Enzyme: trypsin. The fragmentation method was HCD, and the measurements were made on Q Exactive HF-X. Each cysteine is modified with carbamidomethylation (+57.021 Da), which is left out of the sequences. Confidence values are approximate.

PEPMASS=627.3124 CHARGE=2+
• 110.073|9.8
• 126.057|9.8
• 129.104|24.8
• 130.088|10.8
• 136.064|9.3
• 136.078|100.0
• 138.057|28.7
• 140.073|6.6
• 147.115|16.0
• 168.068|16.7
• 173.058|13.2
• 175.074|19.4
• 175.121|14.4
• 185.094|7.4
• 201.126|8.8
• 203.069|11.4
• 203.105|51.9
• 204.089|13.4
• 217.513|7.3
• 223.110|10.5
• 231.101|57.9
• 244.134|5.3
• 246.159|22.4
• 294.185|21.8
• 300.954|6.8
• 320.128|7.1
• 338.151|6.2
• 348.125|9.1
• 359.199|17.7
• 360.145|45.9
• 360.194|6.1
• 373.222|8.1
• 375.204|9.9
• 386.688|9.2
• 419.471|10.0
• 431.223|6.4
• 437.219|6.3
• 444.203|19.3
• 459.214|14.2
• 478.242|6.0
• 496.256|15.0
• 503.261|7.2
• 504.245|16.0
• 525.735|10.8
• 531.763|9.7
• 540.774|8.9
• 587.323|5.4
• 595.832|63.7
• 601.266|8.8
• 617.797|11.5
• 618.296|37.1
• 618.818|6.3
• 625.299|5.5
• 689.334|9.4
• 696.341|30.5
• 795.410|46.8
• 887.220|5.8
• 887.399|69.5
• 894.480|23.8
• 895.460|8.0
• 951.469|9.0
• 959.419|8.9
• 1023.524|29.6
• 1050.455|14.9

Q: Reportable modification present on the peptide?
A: Nope.

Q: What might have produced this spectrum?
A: TEEVVAEHPDK
ID confidence: 99%
Runners-up: none

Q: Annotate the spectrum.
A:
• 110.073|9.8 immonium H
• 126.057|9.8 unknown
• 129.104|24.8 y1-H2O
• 130.088|10.8 y1-NH3
• 136.064|9.3 unknown
• 136.078|100.0 unknown
• 138.057|28.7 unknown
• 140.073|6.6 unknown
• 147.115|16.0 y1
• 168.068|16.7 unknown
• 173.058|13.2 unknown
• 175.074|19.4 unknown
• 175.121|14.4 unknown
• 185.094|7.4 unknown
• 201.126|8.8 unknown
• 203.069|11.4 unknown
• 203.105|51.9 a2
• 204.089|13.4 unknown
• 217.513|7.3 unknown
• 223.110|10.5 unknown
• 231.101|57.9 b2
• 244.134|5.3 y2-H2O
• 246.159|22.4 unknown
• 294.185|21.8 unknown
• 300.954|6.8 unknown
• 320.128|7.1 unknown
• 338.151|6.2 internal AEH
• 348.125|9.1 unknown
• 359.199|17.7 y3
• 360.145|45.9 b3
• 360.194|6.1 unknown
• 373.222|8.1 unknown
• 375.204|9.9 unknown
• 386.688|9.2 unknown
• 419.471|10.0 unknown
• 431.223|6.4 unknown
• 437.219|6.3 internal VAEH
• 444.203|19.3 unknown
• 459.214|14.2 b4
• 478.242|6.0 y4-H2O
• 496.256|15.0 y4
• 503.261|7.2 y9-H2O^2+
• 504.245|16.0 unknown
• 525.735|10.8 unknown
• 531.763|9.7 unknown
• 540.774|8.9 unknown
• 587.323|5.4 unknown
• 595.832|63.7 unknown
• 601.266|8.8 unknown
• 617.797|11.5 unknown
• 618.296|37.1 unknown
• 618.818|6.3 unknown
• 625.299|5.5 y5
• 689.334|9.4 unknown
• 696.341|30.5 y6
• 795.410|46.8 y7
• 887.220|5.8 unknown
• 887.399|69.5 unknown
• 894.480|23.8 y8
• 895.460|8.0 unknown
• 951.469|9.0 unknown
• 959.419|8.9 unknown
• 1023.524|29.6 y9
• 1050.455|14.9 unknown

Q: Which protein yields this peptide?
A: 6-phosphogluconate dehydrogenase, decarboxylating (gndA, A0AAW8RB74, Carnobacterium divergens), residues 39 to 49 (not unique: other genes encoding it, 1).